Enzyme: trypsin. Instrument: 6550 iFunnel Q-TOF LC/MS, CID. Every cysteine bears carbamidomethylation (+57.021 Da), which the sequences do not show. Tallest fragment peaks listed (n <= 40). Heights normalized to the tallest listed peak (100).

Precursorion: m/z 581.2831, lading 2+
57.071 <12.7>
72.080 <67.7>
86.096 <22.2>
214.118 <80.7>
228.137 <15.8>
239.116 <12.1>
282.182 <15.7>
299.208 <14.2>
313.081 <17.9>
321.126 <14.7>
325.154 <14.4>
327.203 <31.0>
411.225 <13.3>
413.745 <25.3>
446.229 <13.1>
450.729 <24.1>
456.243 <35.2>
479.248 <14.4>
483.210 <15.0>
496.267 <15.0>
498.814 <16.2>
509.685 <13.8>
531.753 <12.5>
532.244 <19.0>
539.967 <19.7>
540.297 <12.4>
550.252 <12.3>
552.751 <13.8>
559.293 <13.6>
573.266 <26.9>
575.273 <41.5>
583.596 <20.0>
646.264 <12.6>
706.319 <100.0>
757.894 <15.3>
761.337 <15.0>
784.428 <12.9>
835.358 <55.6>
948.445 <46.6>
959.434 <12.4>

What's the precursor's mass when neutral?
Taking the proton mass 1.00728 off the m/z and then multiplying by 2 gives 1160.552 Da.

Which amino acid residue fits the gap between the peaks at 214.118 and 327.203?
The two peaks differ by 113.085; this matches leucine or isoleucine (L/I), residue mass 113.084.

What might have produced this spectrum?
VNLEMEAAER
Chance of being right: 99%

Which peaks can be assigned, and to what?
706.319 y6+
214.118 b2+
72.080 immonium V
835.358 y7+
948.445 y8+
575.273 y5+
456.243 b4+
327.203 b3+
86.096 immonium L/I
299.208 a3+
446.229 y4+
531.753 y9++

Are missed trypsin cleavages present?
It has none.

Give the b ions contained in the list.
b2, b3 and b4.

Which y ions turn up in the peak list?
y4, y5, y6, y7, y8 and y9.